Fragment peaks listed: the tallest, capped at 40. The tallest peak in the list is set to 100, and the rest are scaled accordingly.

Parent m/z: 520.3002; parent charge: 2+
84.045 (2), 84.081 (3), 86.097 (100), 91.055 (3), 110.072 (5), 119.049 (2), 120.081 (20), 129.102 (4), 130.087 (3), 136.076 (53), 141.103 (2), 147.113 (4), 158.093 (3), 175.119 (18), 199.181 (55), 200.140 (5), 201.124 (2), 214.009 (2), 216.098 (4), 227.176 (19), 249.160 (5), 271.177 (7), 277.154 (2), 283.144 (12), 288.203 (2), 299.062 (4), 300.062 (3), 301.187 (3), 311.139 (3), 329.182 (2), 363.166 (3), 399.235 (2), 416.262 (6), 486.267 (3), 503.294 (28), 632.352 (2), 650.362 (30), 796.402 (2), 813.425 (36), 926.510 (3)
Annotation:
175.119 → y1 +R
288.203 → y2 +I
416.262 → y4 +GA
503.294 → y5 +S
650.362 → y6 +F
813.425 → y7 +Y
926.510 → y8 +L
227.176 → b2 +LL
158.093 → y1-NH3
271.177 → y2-NH3
399.235 → y4-NH3
486.267 → y5-NH3
632.352 → y6-H2O
796.402 → y7-NH3
199.181 → a2
216.098 → internal-SGA
249.160 → internal-LY-CO
277.154 → internal-LY
283.144 → internal-YF-CO
311.139 → internal-YF
329.182 → internal-SGAI
363.166 → internal-FSGA
86.097 → immonium L/I
120.081 → immonium F
136.076 → immonium Y
First choice: LLYFSGAIR
Certainty: almost certain, 99%
Other candidates: none in contention
PTMs: none; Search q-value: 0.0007; Protein: Peptide chain release factor 3 (prfC, Q99V72); Location: 30-38; Protein's organism: Staphylococcus aureus; Observed mass: 1038.586 Da

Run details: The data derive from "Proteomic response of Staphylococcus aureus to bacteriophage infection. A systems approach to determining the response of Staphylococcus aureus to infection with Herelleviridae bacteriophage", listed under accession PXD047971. organism=Staphylococcus aureus. Sample details: strain: SA191REV (sequence type 239); material: cells; medium: LB. Cleaved with trypsin. Recorded on Q Exactive HF.